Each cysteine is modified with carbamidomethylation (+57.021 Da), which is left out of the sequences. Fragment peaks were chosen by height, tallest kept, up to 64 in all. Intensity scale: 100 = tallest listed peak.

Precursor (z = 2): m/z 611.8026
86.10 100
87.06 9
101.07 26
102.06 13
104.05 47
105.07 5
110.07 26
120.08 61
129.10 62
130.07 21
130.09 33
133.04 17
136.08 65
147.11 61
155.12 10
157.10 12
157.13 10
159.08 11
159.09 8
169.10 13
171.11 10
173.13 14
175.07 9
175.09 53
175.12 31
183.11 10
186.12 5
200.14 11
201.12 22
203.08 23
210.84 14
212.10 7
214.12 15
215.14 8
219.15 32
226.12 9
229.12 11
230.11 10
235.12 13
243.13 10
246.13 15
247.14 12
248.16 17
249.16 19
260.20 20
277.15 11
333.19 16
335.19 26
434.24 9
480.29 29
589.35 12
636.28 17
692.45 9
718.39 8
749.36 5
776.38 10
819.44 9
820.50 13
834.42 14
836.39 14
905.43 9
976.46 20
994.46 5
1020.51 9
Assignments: 86.10 [Imm-L/I] | 129.10 [y1-H2O] | 147.11 [y1] | 175.09 [a2] | 104.05 [Imm-M] | 130.09 [y1-NH3] | 203.08 [b2] | 260.20 [y2] | 102.06 [Imm-E] | 589.35 [y5] | 819.44 [y7] | 87.06 [Imm-N] | 1020.51 [y9] | 718.39 [y6]
Proposed peptide: MASNTESLEIK [0.99]
Error: -0.4 ppm; Explained intensity: 37%; Backbone bonds with an ion: 6 of 10

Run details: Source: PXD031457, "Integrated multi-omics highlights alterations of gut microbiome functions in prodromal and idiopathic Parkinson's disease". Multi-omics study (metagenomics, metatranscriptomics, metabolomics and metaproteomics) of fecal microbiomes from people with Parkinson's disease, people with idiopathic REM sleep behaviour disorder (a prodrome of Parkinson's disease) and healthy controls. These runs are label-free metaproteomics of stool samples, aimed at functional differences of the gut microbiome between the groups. Experimental condition: organism: human gut metagenome; material: feces. Proteins were proteolysed with trypsin. Measured on Q Exactive HF.